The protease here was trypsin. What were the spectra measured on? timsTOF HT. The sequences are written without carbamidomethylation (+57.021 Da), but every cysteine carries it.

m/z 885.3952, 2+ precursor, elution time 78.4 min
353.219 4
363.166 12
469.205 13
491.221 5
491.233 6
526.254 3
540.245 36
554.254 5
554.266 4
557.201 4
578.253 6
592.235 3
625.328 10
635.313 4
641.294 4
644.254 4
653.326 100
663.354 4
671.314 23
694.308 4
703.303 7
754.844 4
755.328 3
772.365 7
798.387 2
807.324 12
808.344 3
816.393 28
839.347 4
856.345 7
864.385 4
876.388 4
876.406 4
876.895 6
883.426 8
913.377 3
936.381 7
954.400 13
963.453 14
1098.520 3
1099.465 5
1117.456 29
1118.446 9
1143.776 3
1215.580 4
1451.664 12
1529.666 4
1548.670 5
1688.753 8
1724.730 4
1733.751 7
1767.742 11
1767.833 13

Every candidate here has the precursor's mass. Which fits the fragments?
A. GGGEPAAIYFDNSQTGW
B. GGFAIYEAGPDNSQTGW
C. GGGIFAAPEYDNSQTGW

GGGEPAAIYFDNSQTGW, candidate A.

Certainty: 99%
Peak annotations: int PAAI 353.219 | y3 363.166 | b6 469.205 | y4 491.221 | b7 540.245 | y5 578.253 | a8 625.328 | b8-H2O 635.313 | b8 653.326 | int PAAIYF 663.354 | b9-H2O 798.387 | y7 807.324 | b9 816.393 | precursor-H2O²⁺ 876.388 | precursor-NH3²⁺ 876.895 | y8-H2O 936.381 | y8 954.400 | b10 963.453 | y9-H2O 1099.465 | y9 1117.456 | y13-H2O 1451.664 | b16-NH3 1548.670